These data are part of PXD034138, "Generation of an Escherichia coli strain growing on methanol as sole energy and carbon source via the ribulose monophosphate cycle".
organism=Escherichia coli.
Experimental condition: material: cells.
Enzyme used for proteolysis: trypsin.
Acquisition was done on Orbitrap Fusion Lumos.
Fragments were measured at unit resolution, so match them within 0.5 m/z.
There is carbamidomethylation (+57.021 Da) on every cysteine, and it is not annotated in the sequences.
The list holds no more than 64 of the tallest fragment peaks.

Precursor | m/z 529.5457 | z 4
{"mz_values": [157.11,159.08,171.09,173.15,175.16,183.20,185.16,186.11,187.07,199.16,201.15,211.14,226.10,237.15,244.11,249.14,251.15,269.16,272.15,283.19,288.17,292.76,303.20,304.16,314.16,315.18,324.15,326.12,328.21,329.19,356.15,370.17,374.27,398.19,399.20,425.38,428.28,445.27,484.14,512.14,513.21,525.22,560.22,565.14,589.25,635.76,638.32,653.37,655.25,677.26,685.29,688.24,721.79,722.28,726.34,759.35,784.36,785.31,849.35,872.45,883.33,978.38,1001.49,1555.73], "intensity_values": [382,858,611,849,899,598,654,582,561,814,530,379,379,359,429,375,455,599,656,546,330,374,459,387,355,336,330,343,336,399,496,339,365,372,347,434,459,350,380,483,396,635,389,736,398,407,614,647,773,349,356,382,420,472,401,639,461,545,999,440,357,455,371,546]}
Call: LPLVHLHWYDKEVRPGR (secure, 99%)
Chemical formula: C99H151N29O23 | Error: -0.0 ppm | Bond coverage: 10 of 16 | Taxon: Escherichia coli | Measured neutral mass: 2114.154 Da
Peak annotations:
| m/z | ion |
|---|---|
| 157.11 | y1-H2O |
| 159.08 | imm. W |
| 175.16 | y1 |
| 183.20 | a2 |
| 211.14 | b2 |
| 324.15 | b3 |
| 329.19 | y3 |
| 525.22 | precursor-H2O 4+ |
| 560.22 | y9 2+ or b5 |
| 565.14 | y13 3+ |
| 638.32 | b10 2+ |
| 653.37 | y10 2+ |
| 722.28 | y11 2+ |
| 1001.49 | y16 2+ |
| 1555.73 | y12 |